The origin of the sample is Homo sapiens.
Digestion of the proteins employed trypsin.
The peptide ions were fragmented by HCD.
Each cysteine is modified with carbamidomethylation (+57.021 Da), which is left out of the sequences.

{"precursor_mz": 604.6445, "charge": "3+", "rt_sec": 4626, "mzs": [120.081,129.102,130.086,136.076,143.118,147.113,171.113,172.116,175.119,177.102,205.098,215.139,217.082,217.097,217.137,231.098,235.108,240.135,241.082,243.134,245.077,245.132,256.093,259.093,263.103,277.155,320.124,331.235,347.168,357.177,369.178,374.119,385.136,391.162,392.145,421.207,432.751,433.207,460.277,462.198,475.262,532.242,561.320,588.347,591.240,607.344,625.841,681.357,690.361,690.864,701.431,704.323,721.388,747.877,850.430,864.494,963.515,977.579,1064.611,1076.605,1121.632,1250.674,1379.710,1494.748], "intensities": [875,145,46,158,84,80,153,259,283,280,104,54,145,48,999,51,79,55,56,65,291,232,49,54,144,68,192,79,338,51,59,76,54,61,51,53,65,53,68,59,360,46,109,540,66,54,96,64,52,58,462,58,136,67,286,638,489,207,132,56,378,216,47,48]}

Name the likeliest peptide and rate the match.
#1 LGFDEEGSLYILKGDR [0.99]

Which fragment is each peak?
ion	m/z
immonium F	120.081
immonium Y	136.076
a2	143.118
b2	171.113
y1	175.119
int(GF-CO)	177.102
int(GF)	205.098
int(DE-CO)	217.082
int(EE-CO)	231.098
int(FD-CO)	235.108
int(EE-H2O)	241.082
int(DE)	245.077
int(EE)	259.093
int(FD)	263.103
int(LY)	277.155
int(GFD)	320.124
y3	347.168
int(DEE)	374.119
int(FDE)	392.145
int(GSLY)	421.207
y7++	432.751
b4	433.207
y4	475.262
y10++	561.320
y5	588.347
y11++	625.841
y12-H2O++	681.357
y12++	690.361
y12++ isotope	690.864
y6	701.431
y13++	747.877
y7	864.494
y8	977.579
y9	1064.611
y10	1121.632
y11	1250.674
y12	1379.710
y13	1494.748